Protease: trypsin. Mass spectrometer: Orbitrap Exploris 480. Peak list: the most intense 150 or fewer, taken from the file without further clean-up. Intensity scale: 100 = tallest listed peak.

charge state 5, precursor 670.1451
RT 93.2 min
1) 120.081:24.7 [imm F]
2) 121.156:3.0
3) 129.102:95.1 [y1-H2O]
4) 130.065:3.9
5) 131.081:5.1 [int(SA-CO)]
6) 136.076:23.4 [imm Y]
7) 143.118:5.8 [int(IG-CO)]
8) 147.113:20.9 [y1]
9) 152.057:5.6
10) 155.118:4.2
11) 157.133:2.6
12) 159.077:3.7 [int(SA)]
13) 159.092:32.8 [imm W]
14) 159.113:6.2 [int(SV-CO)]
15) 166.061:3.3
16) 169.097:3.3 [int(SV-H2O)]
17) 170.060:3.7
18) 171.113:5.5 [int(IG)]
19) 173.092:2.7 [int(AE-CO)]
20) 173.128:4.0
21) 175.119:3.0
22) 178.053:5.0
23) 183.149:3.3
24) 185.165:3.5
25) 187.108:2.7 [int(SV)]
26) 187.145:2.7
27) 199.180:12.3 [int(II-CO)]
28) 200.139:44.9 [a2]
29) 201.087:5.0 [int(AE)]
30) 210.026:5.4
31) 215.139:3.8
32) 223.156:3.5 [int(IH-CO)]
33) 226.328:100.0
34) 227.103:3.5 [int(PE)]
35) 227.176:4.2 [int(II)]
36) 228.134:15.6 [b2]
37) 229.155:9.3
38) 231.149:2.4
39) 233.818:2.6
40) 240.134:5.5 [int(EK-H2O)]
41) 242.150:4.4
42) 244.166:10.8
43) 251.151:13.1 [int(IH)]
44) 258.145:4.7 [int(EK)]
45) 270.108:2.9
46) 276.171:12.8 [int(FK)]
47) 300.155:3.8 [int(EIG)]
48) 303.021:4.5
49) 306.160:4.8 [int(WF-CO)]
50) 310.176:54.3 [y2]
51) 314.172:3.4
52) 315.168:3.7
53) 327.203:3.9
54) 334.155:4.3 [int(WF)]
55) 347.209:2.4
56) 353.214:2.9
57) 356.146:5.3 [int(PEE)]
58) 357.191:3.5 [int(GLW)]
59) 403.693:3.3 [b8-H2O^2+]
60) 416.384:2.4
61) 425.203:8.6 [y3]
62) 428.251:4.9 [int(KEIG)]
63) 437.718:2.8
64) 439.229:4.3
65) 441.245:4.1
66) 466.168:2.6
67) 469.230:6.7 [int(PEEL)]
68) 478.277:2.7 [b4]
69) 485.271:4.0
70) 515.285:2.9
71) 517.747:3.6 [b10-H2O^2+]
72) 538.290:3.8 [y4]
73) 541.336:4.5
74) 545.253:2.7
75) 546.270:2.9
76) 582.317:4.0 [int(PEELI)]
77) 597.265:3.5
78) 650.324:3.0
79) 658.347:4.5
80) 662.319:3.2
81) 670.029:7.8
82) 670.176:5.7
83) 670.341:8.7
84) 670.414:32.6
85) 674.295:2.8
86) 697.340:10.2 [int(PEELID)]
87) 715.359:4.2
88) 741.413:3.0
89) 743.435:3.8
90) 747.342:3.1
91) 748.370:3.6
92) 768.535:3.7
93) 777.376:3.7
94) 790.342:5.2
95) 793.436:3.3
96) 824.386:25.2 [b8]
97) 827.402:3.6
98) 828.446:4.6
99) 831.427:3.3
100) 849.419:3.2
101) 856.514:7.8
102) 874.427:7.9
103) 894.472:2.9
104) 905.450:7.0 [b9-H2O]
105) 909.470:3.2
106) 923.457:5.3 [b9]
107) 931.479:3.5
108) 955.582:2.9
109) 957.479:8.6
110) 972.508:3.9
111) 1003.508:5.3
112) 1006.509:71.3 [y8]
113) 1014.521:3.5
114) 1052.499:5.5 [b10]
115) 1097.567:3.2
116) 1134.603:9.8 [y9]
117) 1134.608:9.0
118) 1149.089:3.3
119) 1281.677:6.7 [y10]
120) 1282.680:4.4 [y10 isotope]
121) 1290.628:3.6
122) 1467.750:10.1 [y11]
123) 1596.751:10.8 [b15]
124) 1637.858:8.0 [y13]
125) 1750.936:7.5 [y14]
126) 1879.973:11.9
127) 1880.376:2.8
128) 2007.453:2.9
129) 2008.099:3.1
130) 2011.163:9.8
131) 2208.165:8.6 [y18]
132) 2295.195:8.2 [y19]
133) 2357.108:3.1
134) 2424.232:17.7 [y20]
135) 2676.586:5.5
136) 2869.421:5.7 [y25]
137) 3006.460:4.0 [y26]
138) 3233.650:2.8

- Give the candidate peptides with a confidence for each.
  * NIIHGSDSVESAEKEIGLWFKPEELIDYK: near certain